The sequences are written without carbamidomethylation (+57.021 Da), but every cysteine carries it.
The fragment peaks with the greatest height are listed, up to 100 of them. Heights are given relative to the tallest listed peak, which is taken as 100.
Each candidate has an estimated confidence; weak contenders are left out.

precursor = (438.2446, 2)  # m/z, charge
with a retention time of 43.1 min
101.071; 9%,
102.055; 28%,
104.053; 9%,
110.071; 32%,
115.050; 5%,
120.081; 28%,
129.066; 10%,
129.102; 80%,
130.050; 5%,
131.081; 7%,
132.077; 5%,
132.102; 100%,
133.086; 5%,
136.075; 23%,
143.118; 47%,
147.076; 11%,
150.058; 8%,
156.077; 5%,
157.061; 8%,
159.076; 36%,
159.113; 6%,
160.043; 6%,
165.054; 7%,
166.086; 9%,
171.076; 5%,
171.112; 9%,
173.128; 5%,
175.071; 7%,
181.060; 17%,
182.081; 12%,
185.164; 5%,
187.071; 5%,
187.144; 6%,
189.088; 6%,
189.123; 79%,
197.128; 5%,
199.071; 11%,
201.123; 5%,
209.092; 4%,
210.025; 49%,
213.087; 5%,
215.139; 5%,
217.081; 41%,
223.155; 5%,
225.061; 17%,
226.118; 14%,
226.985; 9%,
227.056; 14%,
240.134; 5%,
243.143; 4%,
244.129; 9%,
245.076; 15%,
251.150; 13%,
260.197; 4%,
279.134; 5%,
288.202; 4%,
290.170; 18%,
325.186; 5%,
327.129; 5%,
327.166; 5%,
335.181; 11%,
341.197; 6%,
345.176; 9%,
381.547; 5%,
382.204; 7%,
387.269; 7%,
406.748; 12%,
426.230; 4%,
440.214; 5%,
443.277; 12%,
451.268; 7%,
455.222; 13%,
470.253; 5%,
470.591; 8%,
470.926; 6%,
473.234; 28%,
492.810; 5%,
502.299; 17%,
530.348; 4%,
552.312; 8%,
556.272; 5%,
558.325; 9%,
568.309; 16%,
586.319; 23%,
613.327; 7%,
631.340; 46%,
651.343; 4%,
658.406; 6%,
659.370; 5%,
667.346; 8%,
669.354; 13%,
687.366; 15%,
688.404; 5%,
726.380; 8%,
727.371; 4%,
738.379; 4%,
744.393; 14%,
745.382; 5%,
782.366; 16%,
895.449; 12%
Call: KDAGTITGL
Chance of being right: 99%
Other candidates: none
Monoisotopic mass: 874.4760 Da
Precursor mass error: -1.5 ppm
Explained intensity: 29%
Cleavages seen: 5 of 8
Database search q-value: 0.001
Species: Homo sapiens
Peak annotations: y1 132.102, y2-H2O 171.112, y2 189.123, b2-H2O 226.118, b2 244.129, y3 290.170, b7-H2O^2+ 335.181, b5-H2O 455.222, b5 473.234, a6 558.325, b6-H2O 568.309, b6 586.319, a7 659.370, b7-H2O 669.354, b7 687.366, b8-H2O 726.380, b8 744.393

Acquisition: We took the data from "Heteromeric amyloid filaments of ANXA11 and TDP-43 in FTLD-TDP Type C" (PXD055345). Sample: Homo sapiens. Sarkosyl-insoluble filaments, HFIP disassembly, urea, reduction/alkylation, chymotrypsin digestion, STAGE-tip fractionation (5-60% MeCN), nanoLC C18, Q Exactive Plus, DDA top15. Experimental condition: material: prefrontal cortex, sarkosyl-insoluble filament extract; clinical group: FTLD-TDP type C; extract: sarkosyl-insoluble, chymotrypsin digest; fraction: 1. Protease used: chymotrypsin. Instrument used: Q Exactive Plus. Fragmentation used: HCD.